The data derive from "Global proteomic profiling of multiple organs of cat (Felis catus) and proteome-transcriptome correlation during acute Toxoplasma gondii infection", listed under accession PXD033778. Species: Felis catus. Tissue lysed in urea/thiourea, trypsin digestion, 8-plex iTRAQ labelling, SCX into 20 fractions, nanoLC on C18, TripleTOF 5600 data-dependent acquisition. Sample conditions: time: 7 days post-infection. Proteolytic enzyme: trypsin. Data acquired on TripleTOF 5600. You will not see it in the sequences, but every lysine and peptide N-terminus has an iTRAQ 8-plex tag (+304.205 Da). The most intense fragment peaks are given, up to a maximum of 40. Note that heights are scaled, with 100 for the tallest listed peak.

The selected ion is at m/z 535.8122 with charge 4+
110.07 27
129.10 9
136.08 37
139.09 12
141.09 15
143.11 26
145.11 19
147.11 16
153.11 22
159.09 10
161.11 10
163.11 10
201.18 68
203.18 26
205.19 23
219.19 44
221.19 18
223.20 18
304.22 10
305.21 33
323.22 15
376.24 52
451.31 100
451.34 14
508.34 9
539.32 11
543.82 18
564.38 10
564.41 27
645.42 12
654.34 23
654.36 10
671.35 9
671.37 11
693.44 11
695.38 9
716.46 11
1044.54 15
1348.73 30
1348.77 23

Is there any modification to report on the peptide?
No, none.

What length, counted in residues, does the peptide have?
10 residues long.

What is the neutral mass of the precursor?
Neutral mass = 4 × (m/z − 1.00728) = 2139.220 Da.

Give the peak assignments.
{"451.31": "y1+ +K", "693.44": "y3+ +EI", "376.24": "b1+ +A", "539.32": "b2+ +Y", "654.34": "b3+ +D", "543.82": "b4++ +K", "1348.73": "b6+ +FD", "136.08": "Y immonium", "305.21": "whole tag"}

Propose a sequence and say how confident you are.
AYDKFDVEIK
Probability correct: 99%
Alternative assignments: nothing close

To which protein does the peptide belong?
Vacuolar protein sorting 13 homolog C (VPS13C, A0ABI7ZRU8), residues 723 to 732.

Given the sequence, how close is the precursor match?
We calculate m/z 535.8159, so the error is -6.9 ppm.

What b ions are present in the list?
b1, b2, b3, b4 and b6.